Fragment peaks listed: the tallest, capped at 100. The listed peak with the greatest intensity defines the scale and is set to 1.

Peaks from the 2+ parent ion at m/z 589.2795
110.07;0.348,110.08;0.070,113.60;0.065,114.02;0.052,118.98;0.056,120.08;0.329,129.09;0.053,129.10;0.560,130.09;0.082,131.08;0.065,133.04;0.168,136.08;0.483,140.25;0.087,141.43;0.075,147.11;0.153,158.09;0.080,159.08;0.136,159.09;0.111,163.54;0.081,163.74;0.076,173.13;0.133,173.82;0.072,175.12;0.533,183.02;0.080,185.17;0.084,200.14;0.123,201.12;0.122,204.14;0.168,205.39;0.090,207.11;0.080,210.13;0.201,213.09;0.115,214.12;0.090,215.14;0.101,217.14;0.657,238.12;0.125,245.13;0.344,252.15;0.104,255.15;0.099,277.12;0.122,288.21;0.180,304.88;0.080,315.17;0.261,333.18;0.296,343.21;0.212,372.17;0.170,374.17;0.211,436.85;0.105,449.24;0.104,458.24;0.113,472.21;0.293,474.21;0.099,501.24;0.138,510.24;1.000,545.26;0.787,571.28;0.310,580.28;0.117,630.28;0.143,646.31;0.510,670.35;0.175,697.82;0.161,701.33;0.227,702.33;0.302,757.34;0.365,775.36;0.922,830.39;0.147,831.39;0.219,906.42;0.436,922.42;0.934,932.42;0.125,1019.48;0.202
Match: GTPFETPDQ[Deamidated]GK
ID confidence: almost certain
Mods: deamidation on Q9
Calculated monoisotopic mass: 1176.5299 Da
Error: +12.4 ppm
Intensity explained: 40%
Bond coverage: 7 of 10
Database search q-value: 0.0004
Neutral mass: 1176.544 Da
Order taken from the database: G1-T2, F4-E5, P7-D8
Peak annotations: [(510.24, "y9²⁺"), (922.42, "y8"), (545.26, "y5"), (129.10, "y1-H2O"), (646.31, "y6"), (757.34, "y7-H2O"), (120.08, "Imm-F"), (333.18, "y3"), (315.17, "y3-H2O"), (374.17, "internal PFE"), (1019.48, "y9"), (204.14, "y2"), (147.11, "y1"), (501.24, "y9-H2O²⁺"), (159.08, "b2"), (238.12, "b3-H2O"), (130.09, "y1-NH3"), (131.08, "a2")]

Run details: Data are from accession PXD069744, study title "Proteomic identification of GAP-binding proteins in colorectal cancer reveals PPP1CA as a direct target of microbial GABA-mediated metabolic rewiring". Source organism: Homo sapiens. Experimental condition: strain: RKO; material: cell lysate; health: colorectal cancer; treatment: glyceraldehyde 3-phosphate. Digested with trypsin. Acquisition: HCD on Orbitrap Fusion Lumos.